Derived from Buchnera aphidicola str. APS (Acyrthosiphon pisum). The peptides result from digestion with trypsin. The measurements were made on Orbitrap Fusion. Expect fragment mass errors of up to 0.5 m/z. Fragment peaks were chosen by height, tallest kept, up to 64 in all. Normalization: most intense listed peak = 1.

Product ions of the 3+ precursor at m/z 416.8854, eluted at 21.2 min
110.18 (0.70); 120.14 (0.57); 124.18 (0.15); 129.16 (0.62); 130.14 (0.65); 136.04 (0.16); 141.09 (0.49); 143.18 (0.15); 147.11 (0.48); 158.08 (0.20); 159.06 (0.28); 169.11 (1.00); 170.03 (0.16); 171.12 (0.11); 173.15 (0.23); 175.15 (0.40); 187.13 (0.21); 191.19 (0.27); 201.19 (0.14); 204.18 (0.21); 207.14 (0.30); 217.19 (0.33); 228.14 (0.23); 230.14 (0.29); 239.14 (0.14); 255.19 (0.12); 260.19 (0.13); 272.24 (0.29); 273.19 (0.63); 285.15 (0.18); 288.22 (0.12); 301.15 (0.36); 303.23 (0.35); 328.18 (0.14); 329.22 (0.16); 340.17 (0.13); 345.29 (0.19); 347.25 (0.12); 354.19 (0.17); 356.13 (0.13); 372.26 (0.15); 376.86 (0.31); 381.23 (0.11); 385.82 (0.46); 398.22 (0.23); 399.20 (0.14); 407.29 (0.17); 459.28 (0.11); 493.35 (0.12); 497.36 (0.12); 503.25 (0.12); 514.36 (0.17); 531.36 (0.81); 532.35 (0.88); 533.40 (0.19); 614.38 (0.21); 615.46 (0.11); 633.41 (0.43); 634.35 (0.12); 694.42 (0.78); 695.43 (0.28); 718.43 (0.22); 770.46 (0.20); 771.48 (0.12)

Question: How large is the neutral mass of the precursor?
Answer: (m/z − 1.00728) × 3 = 1247.634 Da.

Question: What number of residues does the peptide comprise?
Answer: The peptide has 11 residues.

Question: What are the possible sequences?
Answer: LMSFHTGQSIK (99%)

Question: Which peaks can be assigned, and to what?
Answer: 147.11 [y1], 260.19 [y2], 347.25 [y3], 532.35 [y5], 633.41 [y6], 770.46 [y7], 385.82 [y7++], 459.28 [y8++], 129.16 [y1-H2O], 329.22 [y3-H2O], 217.19 [a2], 110.18 [immonium H], 120.14 [immonium F], 533.40 [y5 M+1], 634.35 [y6 M+1], 771.48 [y7 M+1]

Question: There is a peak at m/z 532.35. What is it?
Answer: That's y5 at m/z 532.35, in other words the last 5 residues (GQSIK), charge 1+.

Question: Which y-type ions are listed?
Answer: y1, y2, y3, y5, y6, y7 and y8.

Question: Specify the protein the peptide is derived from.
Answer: ATP-dependent Clp protease proteolytic subunit (clpP, P57547), residues 167 to 177.

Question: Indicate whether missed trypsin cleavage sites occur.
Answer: Missed sites: 0.